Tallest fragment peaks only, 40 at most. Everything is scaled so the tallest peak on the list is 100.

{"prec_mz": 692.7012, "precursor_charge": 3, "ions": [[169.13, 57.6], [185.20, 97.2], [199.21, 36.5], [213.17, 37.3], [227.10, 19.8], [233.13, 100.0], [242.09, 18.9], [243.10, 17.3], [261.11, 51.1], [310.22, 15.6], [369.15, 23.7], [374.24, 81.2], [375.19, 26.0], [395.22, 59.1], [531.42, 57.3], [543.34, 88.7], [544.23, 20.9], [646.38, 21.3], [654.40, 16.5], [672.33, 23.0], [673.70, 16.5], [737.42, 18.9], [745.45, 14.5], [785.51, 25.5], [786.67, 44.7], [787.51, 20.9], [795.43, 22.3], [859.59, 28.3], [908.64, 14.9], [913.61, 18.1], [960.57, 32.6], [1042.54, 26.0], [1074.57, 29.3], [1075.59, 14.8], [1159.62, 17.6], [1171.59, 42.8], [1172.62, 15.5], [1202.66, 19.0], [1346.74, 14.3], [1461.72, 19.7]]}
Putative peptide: M[Oxidation]ILIQDGSQNTNVDK[Label:13C(6)15N(2)]PLR[Label:13C(6)15N(4)]
Assignment confidence: 0.99
Close rivals: none close
Modifications: oxidation on M1, a heavy SILAC label on K15 and a heavy SILAC label on R18
Formula: C74[13C]12H148N20[15N]6O30S
Calculated monoisotopic mass: 2075.0800 Da
Bond coverage: 14 of 17
Precursor neutral mass: 2075.082 Da
Residues whose order the peaks leave open: M1-I2, G7-S8, P16-L17
Assignments: 185.20 is y1, 395.22 is y3, 531.42 is y4, 646.38 is y5, 745.45 is y6, 859.59 is y7, 960.57 is y8, 1074.57 is y9, 1202.66 is y10, 1346.74 is y12, 673.70 is y12 2+, 1461.72 is y13, 795.43 is y14 2+, 908.64 is y16 2+, 261.11 is b2, 374.24 is b3, 233.13 is a2, 375.19 is b3 isotope, 1075.59 is y9 isotope

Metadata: Sample: Homo sapiens. The instrument was Orbitrap Fusion. Low-resolution MS/MS; allow 0.5 m/z on fragment masses.